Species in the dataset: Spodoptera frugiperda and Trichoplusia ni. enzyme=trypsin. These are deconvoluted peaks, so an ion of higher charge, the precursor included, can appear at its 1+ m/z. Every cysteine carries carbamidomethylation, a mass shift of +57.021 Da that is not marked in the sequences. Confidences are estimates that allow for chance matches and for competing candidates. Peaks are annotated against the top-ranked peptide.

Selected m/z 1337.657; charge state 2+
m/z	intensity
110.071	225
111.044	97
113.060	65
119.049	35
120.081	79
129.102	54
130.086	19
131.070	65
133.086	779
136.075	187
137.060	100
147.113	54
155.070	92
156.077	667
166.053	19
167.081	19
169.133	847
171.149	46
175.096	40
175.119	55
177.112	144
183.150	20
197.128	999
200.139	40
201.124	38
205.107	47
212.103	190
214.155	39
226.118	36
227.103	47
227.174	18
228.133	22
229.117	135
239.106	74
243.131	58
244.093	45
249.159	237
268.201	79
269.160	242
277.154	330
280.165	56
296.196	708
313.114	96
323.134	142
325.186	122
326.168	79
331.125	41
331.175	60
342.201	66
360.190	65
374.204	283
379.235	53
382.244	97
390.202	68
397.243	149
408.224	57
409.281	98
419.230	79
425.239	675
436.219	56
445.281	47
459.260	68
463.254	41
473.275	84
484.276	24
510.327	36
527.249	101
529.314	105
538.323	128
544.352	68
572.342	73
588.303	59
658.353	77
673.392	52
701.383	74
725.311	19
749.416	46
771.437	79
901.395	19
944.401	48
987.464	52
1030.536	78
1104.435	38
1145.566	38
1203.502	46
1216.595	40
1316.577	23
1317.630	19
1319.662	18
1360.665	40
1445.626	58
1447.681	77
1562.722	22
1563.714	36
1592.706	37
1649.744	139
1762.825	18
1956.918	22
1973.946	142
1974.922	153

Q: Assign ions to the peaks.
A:
  156.077 y1 +H
  269.160 y2 +L
  382.244 y3 +L
  529.314 y4 +F
  658.353 y5 +E
  771.437 y6 +L
  1030.536 y8 +CV
  1145.566 y9 +D
  1216.595 y10 +A
  1360.665 y12 +GS
  1447.681 y13 +S
  1562.722 y14 +D
  1649.744 y15 +S
  1762.825 y16 +L
  987.464 y18++ +PN
  277.154 b2 +LY
  374.204 b3 +P
  473.275 b4 +V
  572.342 b5 +V
  701.383 b6 +E
  249.159 a2
  445.281 a4
  544.352 a5
  673.392 a6
  296.196 PVV internal
  325.186 PNL internal
  326.168 VEP internal
  331.125 GSAD internal
  342.201 VLE internal
  360.190 YPV internal
  390.202 LEF internal
  425.239 PVVE internal
  459.260 YPVV internal
  110.071 imm(H)
  120.081 imm(F)
  136.075 imm(Y)
  1563.714 y14 iso1

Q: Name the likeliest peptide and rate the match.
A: LYPVVEPNLSDSGSADCVLEFLLH
Match confidence: near certain
Alternatives: none close

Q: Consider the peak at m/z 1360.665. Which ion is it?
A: m/z 1360.665, ion y12, the last 12 residues (GSADCVLEFLLH), charge 1+.

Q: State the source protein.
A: glutamate synthase (NADH) (LOC118262156, A0A9R0EEA1, Spodoptera frugiperda), residues 279 to 302; number of other genes with the same peptide: 1.

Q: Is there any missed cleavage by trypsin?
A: It has none.